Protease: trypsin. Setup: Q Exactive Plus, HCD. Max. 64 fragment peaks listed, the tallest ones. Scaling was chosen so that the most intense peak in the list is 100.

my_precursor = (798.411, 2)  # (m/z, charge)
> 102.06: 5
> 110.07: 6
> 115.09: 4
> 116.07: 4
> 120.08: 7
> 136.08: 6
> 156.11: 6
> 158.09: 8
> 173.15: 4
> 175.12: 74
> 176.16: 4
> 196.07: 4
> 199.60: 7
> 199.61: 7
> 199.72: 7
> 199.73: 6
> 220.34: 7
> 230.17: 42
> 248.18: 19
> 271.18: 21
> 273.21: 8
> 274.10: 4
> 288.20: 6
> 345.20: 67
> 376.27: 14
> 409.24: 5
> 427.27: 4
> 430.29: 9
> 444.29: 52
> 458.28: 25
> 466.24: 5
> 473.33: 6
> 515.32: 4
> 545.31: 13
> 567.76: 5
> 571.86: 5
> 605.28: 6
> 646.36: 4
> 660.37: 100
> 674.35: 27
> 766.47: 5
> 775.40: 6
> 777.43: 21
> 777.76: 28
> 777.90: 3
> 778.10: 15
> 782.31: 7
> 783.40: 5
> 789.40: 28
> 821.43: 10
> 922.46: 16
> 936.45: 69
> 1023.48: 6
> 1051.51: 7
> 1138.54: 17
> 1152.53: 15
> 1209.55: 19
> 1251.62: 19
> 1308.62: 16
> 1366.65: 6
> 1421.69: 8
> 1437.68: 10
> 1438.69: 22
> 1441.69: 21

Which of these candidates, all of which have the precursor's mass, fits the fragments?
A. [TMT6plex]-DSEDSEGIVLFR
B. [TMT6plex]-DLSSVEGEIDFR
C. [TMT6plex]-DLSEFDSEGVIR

The answer is C, [TMT6plex]-DLSEFDSEGVIR.

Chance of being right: 99%
What each peak is: 102.06 imm(E); 120.08 imm(F); 158.09 y1-NH3; 175.12 y1; 230.17 tag ion; 271.18 y2-NH3; 274.10 internal-SEG; 288.20 y2; 345.20 b1; 427.27 y4-NH3; 430.29 a2; 444.29 y4; 458.28 b2; 545.31 b3; 646.36 a4; 660.37 y6; 674.35 b4; 775.40 y7; 789.40 prec-H2O++; 821.43 b5; 922.46 y8; 936.45 b6; 1023.48 b7; 1051.51 y9; 1138.54 y10; 1152.53 b8; 1209.55 b9; 1251.62 y11; 1308.62 b10; 1421.69 b11